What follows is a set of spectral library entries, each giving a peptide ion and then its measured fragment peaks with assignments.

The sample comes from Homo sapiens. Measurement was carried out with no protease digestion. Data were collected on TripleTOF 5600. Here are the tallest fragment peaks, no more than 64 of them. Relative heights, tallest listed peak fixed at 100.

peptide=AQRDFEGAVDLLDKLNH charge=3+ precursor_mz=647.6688
110.076 / 5
120.082 / 12 [imm. F]
129.099 / 13
133.063 / 4
235.102 / 6
244.127 / 5
260.100 / 6
267.095 / 7
270.113 / 7 [y2]
339.191 / 9 [b3-NH3]
342.185 / 5
393.160 / 5
403.205 / 4
411.209 / 4
433.216 / 5
455.254 / 4
471.235 / 9 [b4]
488.278 / 4
505.210 / 4
507.204 / 4
511.294 / 10 [y4]
517.188 / 4
557.257 / 5
570.271 / 4
593.386 / 4
608.326 / 4 [y5-H2O]
626.349 / 7 [y5]
641.323 / 4
686.293 / 5
715.384 / 8
739.407 / 9 [y6]
747.337 / 7 [b6]
760.401 / 5
763.372 / 5
765.396 / 8
773.380 / 5
798.432 / 5
800.436 / 5
804.368 / 10 [b7]
825.370 / 6
842.431 / 5
847.407 / 9 [a8]
857.396 / 6 [b8-H2O]
861.449 / 5
875.419 / 26 [b8]
876.531 / 5
946.490 / 6 [a9]
950.524 / 5 [y8-NH3]
967.540 / 16 [y8]
974.510 / 6 [b9]
987.524 / 6
994.500 / 6
1032.516 / 5
1089.526 / 21 [b10]
1202.580 / 13 [b11]
1226.641 / 5
1293.632 / 5
1317.629 / 9
1430.701 / 8 [b13]
1540.739 / 5 [b14-H2O]
1750.941 / 6
1931.266 / 4
1939.996 / 100
2155.130 / 5
Match probability: 99%

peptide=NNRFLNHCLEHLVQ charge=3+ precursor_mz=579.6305
110.070 / 52 [imm. H]
130.050 / 18 [y1-NH3]
147.070 / 10
147.077 / 13 [y1]
147.083 / 8
246.144 / 22 [y2]
440.211 / 8 [b7-NH3++]
496.282 / 8 [y4]
500.236 / 22 [b8++]
573.960 / 9 [parent-NH3+++]
645.352 / 12 [b5]
662.392 / 9
675.816 / 10
689.847 / 18 [b11++]
746.359 / 19 [b12++]
759.370 / 17
759.386 / 23 [b6]
759.399 / 40
759.408 / 9
759.420 / 23
795.914 / 13 [b13++]
851.447 / 8
868.461 / 18 [a7]
868.479 / 12
896.443 / 12 [b7]
896.461 / 22
982.458 / 13 [b8-NH3]
999.490 / 21 [b8]
1084.560 / 9 [a9]
1084.571 / 9
1112.513 / 14
1112.556 / 17 [b9]
1112.587 / 11
1213.586 / 10 [a10]
1213.613 / 8
1241.563 / 32
1241.573 / 18
1241.583 / 41 [b10]
1241.594 / 31
1241.613 / 35
1241.622 / 25
1241.632 / 31
1350.669 / 23 [a11]
1361.631 / 10 [b11-NH3]
1378.632 / 49
1378.653 / 40 [b11]
1378.700 / 17
1378.720 / 13
1463.750 / 13 [a12]
1474.708 / 11 [b12-NH3]
1483.678 / 10
1491.690 / 10
1491.730 / 19 [b12]
1491.749 / 22 [y12-NH3]
1491.773 / 37
1590.768 / 9
1590.784 / 12
1590.799 / 10 [b13]
1590.847 / 14
1735.791 / 18
1735.897 / 28
1736.828 / 65
1736.900 / 100
1736.945 / 47
Match probability: 99%